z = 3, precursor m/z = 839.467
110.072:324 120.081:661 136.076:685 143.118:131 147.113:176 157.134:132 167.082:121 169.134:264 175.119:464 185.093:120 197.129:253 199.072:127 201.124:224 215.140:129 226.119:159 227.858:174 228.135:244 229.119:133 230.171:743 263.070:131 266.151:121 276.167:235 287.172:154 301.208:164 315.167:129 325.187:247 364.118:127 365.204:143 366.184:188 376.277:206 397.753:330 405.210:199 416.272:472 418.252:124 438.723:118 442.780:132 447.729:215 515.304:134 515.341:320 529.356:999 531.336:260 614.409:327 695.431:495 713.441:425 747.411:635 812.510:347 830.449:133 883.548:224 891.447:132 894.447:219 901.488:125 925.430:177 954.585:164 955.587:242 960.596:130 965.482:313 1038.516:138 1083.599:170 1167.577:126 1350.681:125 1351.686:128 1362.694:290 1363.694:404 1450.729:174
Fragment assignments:
175.119 y1
276.167 y2
405.210 y3
925.430 y7
1038.516 y8
1362.694 y11
416.272 b2
529.356 b3
713.441 b5
812.510 b6
883.548 b7
954.585 b8
695.431 b5-H2O
325.187 int. PVQ
136.076 imm. Y
230.171 cleaved tag
1363.694 y11 13C
What it could be: {"[TMT6plex]-SVIPSVAAISPVQIEYLDETR": "confident"}
Modified residues: a TMT 6/10/11-plex tag on the N-terminus
Calculated mass: 2515.3737 Da
Bond coverage: 12 of 20

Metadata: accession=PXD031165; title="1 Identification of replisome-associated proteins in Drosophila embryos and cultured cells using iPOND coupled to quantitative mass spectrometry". The sample originates from Drosophila melanogaster. Sample conditions: extract: iPOND streptavidin pull-down of EdU-labelled nascent chromatin; multiplexed conditions: EdU pulse and thymidine chase replicates. The peptides come from proteins digested with trypsin. How were the ions fragmented? By HCD.